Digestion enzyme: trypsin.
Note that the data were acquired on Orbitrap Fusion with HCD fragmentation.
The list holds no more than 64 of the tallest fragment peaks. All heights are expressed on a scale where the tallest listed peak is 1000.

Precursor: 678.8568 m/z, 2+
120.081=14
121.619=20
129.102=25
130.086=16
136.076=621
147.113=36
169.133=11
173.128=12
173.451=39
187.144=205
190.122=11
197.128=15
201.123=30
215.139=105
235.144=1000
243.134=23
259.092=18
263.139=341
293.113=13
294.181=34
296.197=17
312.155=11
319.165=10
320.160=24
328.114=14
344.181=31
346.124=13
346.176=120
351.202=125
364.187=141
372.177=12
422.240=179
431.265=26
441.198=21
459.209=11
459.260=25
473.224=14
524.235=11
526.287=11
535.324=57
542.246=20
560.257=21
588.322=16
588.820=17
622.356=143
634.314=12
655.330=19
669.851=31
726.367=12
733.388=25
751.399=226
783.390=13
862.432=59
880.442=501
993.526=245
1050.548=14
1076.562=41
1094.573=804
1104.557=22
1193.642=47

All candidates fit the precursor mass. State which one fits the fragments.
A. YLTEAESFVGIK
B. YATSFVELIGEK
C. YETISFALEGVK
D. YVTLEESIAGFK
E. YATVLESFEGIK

YVTLEESIAGFK, listed as D.

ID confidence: high, 99%
Assignments: 147.113 [y1], 294.181 [y2], 351.202 [y3], 422.240 [y4], 535.324 [y5], 622.356 [y6], 751.399 [y7], 880.442 [y8], 993.526 [y9], 1094.573 [y10], 1193.642 [y11], 263.139 [b2], 364.187 [b3], 129.102 [y1-18], 130.086 [y1-17], 733.388 [y7-18], 862.432 [y8-18], 1076.562 [y10-18], 588.322 [y11-18^2+], 346.176 [b3-18], 459.260 [b4-18], 235.144 [a2], 669.851 [parent-18^2+], 173.128 [int. VT-28], 187.144 [int. TL-28], 197.128 [int. TL-18], 201.123 [int. VT], 215.139 [int. TL], 243.134 [int. LE], 259.092 [int. EE], 328.114 [int. EES-18], 344.181 [int. TLE], 346.124 [int. EES], 372.177 [int. LEE], 459.209 [int. LEES], 473.224 [int. TLEE], 120.081 [imm(F)], 136.076 [imm(Y)], 588.820 [y11-18^2+ iso1]